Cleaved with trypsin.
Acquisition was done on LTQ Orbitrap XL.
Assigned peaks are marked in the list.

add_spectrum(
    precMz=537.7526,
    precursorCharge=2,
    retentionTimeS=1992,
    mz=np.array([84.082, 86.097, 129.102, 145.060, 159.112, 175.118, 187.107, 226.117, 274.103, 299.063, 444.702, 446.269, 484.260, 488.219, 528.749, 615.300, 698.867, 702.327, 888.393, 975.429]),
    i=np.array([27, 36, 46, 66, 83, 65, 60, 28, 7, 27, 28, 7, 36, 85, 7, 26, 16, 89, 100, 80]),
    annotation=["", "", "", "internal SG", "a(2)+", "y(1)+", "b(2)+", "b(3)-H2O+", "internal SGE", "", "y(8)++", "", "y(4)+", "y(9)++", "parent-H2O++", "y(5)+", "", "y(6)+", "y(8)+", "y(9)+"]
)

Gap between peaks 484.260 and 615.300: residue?
The interval measures 131.040 and matches methionine (M), residue mass 131.040.

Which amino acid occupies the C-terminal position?
R, that is, arginine.

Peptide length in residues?
10 residues long.

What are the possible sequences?
* VSGESMTAHR, probability 99%

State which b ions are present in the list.
b2.